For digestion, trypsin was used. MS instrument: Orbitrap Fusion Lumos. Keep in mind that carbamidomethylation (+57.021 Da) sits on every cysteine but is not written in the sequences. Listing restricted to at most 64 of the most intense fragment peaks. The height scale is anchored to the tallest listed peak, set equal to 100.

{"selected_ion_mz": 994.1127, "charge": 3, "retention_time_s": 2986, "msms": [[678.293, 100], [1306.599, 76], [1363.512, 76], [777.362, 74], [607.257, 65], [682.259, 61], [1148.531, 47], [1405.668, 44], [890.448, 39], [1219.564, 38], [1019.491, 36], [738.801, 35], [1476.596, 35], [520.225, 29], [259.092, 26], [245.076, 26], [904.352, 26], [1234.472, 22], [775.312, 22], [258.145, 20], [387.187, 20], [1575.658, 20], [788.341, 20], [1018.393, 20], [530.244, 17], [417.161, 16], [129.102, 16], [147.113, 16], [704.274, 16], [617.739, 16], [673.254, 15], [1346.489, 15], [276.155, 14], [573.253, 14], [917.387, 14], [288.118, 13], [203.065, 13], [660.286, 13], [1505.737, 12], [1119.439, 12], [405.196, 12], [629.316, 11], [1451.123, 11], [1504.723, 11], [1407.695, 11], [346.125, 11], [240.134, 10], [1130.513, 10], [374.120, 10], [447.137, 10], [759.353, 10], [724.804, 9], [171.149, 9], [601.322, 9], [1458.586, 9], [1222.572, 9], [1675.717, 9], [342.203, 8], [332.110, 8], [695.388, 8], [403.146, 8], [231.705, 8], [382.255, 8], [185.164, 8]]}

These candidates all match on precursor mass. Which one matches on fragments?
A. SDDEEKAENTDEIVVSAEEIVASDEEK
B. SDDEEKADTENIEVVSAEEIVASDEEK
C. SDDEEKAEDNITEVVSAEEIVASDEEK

A
Number of matched b and y ions: 29 for A, 24 for B and 23 for C.

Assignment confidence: 99%
Fragment matches: 678.29 [y6], 1306.60 [y12], 1363.51 [b12], 777.36 [y7], 607.26 [y5], 682.26 [b12^2+], 1148.53 [y10], 1405.67 [y13], 890.45 [y8], 1219.56 [y11], 1019.49 [y9], 738.80 [b13^2+], 1476.60 [b13], 520.23 [y4], 259.09 [int(EE)], 245.08 [int(DE)], 904.35 [b8], 1234.47 [b11], 775.31 [b7], 258.15 [y2-H2O], 387.19 [y3-H2O], 1575.66 [b14], 788.34 [b14^2+], 1018.39 [b9], 417.16 [int(SAEE)], 129.10 [y1-H2O], 147.11 [y1], 704.27 [b6], 617.74 [b11^2+], 673.25 [b12-H2O^2+], 1346.49 [b12-NH3], 276.16 [y2], 288.12 [int(SAE)], 203.07 [b2], 660.29 [y6-H2O], 1505.74 [y14 isotope], 1119.44 [b10], 405.20 [y3], 1504.72 [y14], 346.13 [int(TDE)], 1130.51 [y10-H2O], 374.12 [int(DEE)], 447.14 [b4], 759.35 [y7-H2O], 1458.59 [b13-H2O], 342.20 [int(EIV)], 332.11 [int(SDE)], 403.15 [int(ASDE)]